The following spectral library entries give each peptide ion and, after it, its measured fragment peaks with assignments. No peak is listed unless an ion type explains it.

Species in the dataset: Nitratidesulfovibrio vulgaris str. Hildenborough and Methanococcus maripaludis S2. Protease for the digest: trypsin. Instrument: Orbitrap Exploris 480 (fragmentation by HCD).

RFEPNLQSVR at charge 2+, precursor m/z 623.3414
112.087, 39 <imm. R-NH3>
157.109, 82 <y1-H2O>
158.093, 48 <y1-NH3>
175.120, 262 <y1>
257.161, 35 <y2-NH3>
304.179, 30 <b2>
344.195, 48 <y3-NH3>
405.225, 45 <a3>
416.197, 35 <b3-NH3>
433.222, 258 <b3>
477.745, 47 <b8-H2O(2+)>
486.750, 31 <b8(2+)>
545.295, 30 <y9(2+)>
614.337, 117 <parent-H2O(2+)>
614.829, 999 <parent-NH3(2+)>
644.317, 95 <b5>
757.404, 95 <b6>
813.463, 430 <y7>
885.460, 108 <b7>
942.501, 90 <y8>
954.490, 44 <b8-H2O>
972.492, 86 <b8>
1043.568, 121 <a9>
1071.565, 130 <b9>
1089.573, 197 <y9>
Chance of being right: 0.99

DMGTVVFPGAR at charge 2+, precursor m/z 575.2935
104.053, 61 <imm. M>
120.081, 141 <imm. F>
159.076, 48 <GT internal>
173.129, 56 <TV-CO internal>
175.120, 213 <y1>
201.125, 46 <TV internal>
219.081, 475 <a2>
247.076, 244 <b2>
304.097, 152 <b3>
383.206, 123 <y4-NH3>
387.135, 276 <b4-H2O>
400.232, 360 <y4>
405.147, 146 <b4>
443.254, 64 <y9-H2O(2+)>
486.202, 133 <b5-H2O>
530.274, 48 <y5-NH3>
547.302, 584 <y5>
566.285, 41 <parent-H2O(2+)>
566.783, 58 <parent-NH3(2+)>
646.370, 999 <y6>
745.441, 523 <y7>
846.489, 145 <y8>
885.500, 124 <y9-H2O>
903.509, 573 <y9>
Chance of being right: 0.99

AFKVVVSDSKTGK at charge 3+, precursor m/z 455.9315
120.081, 196 <imm. F>
129.102, 999 <y1-H2O>
130.087, 119 <y1-NH3>
147.113, 180 <y1>
171.150, 151 <VV-CO internal>
191.118, 236 <a2>
199.145, 96 <VV internal>
219.114, 48 <b2>
260.659, 200 <y5(2+)>
276.173, 51 <FK internal>
305.183, 122 <y3>
361.688, 80 <y7(2+)>
383.229, 47 <y11(3+)>
411.224, 51 <y8(2+)>
428.264, 62 <b4-H2O>
460.758, 54 <y9(2+)>
510.292, 70 <y10(2+)>
520.312, 158 <y5>
545.346, 280 <b5>
574.340, 137 <y11(2+)>
635.337, 159 <y6>
644.414, 67 <b6>
704.360, 72 <y7-H2O>
722.370, 498 <y7>
821.438, 239 <y8>
920.508, 136 <y9>
1019.581, 67 <y10>
Chance of being right: 0.99